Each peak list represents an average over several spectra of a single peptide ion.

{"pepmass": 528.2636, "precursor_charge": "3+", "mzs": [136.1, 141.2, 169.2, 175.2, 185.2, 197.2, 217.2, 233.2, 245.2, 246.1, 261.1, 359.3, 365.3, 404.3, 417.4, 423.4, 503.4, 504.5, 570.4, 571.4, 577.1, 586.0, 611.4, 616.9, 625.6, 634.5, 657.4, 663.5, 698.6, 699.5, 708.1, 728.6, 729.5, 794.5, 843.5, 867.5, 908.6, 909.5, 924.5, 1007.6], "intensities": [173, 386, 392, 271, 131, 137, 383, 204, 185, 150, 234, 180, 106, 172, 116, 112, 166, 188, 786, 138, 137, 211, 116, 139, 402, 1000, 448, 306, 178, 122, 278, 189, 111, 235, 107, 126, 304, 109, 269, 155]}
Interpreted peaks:
| m/z | ion |
|---|---|
| 175.2 | y(1) +R |
| 359.3 | y(3) +PS |
| 570.4 | y(5) +PN |
| 657.4 | y(6) +S |
| 794.5 | y(7) +H |
| 908.6 | y(8) +N |
| 1007.6 | y(9) +V |
| 504.5 | y(9) 2+ |
| 586.0 | y(10) 2+ +Y |
| 634.5 | y(11) 2+ +P |
| 423.4 | y(11) 3+ |
| 708.1 | y(12) 2+ +F |
| 169.2 | b(2) +AP |
| 245.2 | y(2)-NH3 |
| 577.1 | y(10)-H2O 2+ |
| 141.2 | a(2) |
| 136.1 | immonium Y |
| 571.4 | y(5) 13C |
| 909.5 | y(8) 13C |
Top hit: APFPYVNHSPNPSR
Confidence in the match: near certain
Molecular formula: C72H103N21O20
Residues the ladder does not order: A1-P2, P10-N11, P12-S13

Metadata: The sample was sourced from Zea mays. The experiment used HCD for fragmentation. Low-resolution MS/MS; allow 0.5 m/z on fragment masses.